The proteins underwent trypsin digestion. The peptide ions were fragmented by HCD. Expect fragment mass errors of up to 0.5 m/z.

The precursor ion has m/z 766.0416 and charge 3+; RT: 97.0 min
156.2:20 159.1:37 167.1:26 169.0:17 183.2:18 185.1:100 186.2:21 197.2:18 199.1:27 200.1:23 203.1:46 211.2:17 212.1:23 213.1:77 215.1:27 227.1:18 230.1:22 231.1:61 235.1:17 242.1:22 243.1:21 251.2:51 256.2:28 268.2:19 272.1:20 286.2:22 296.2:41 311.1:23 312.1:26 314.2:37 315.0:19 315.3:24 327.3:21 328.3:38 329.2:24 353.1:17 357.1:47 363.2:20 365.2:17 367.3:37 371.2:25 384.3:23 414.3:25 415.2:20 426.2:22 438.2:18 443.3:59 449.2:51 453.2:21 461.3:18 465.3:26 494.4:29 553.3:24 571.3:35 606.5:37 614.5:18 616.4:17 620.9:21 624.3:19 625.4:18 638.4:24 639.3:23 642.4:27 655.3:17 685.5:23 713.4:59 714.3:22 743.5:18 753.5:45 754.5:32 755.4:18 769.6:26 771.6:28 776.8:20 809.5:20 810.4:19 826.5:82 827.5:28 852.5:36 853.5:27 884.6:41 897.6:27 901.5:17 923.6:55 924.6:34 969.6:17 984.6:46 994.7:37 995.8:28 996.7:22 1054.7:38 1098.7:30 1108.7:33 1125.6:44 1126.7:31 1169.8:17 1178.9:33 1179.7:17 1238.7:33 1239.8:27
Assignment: unidentified
Neutral mass: 2295.103 Da